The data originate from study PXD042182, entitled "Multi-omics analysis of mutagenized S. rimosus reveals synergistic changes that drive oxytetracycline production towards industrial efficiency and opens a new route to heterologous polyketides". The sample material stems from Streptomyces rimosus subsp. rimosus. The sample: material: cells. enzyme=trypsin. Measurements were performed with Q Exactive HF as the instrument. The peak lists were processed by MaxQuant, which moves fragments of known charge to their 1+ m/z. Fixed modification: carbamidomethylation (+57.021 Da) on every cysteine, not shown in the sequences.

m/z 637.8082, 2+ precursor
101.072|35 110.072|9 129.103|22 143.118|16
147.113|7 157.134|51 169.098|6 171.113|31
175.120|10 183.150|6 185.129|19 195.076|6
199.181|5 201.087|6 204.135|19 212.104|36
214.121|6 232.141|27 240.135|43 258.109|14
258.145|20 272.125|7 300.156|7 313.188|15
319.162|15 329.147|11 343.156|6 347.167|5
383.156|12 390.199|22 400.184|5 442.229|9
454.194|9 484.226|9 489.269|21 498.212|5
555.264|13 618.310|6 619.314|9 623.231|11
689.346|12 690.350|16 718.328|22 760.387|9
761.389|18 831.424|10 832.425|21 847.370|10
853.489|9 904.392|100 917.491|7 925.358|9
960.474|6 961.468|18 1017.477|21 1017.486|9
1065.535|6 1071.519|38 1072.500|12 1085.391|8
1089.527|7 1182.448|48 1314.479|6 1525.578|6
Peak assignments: imm H at 110.072, y1 at 175.120, y2 at 232.141, b3-H2O at 240.135, b3 at 258.145, internal-IGE at 300.156, y3 at 347.167, y4 at 484.226, y5 at 555.264, y6 at 718.328, y7 at 847.370, y8 at 904.392, y9 at 1017.477
Proposed peptide: GSLIGEYAHDGR
Reliability: 0.99
Competing matches: n/a
Calculated monoisotopic mass: 1273.6051 Da | Mass error: -2.6 ppm | Explained intensity: 29% | Bonds covered: 9 of 11 | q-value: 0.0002 | Protein match: Secreted protein (SRIMR7_30095, A0ABY3Z7W2) | Protein positions: 247-258